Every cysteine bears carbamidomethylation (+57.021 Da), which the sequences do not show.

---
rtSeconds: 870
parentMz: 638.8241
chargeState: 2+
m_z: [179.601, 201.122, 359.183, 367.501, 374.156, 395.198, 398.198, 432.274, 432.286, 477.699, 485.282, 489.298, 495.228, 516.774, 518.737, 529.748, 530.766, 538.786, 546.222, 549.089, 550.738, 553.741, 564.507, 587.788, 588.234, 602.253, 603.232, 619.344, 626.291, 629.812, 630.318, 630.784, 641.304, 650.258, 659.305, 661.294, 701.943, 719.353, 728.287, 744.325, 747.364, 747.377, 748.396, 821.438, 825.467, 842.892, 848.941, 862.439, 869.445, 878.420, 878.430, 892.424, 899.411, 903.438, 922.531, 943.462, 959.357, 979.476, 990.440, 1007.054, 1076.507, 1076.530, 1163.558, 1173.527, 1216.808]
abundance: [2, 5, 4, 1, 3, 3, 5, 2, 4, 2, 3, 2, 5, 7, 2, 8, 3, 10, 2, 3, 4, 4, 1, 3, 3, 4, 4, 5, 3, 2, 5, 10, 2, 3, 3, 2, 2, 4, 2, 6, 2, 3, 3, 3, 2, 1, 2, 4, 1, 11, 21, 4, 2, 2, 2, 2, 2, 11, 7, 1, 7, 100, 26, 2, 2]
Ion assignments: 432.286 [y4+], 489.298 [y5+], 747.377 [y7+], 878.430 [y8+], 979.476 [y9+], 1076.530 [y10+], 1163.558 [y11+], 201.122 [b2+], 659.305 [b6+], 641.304 [b6-H2O+], 629.812 [p-H2O++], 630.318 [p-NH3++], 588.234 [PTMEE internal]
Possible identities:
- LSPTMEEGTLAK (confidence 0.99)
Formula: C54H93N13O20S; Intensity explained: 50%; Cleavages seen: 8 of 11; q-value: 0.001; Neutral mass: 1275.634 Da; Specificity: one end was not made by the enzyme; Order taken from the database: T9-K12

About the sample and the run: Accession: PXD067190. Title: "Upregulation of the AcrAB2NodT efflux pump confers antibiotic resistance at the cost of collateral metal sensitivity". Source species: Caulobacter vibrioides. Conditions of this sample: material: whole cells (total protein fraction). Proteolysis was carried out with trypsin. Tandem mass spectra were obtained on timsTOF Pro.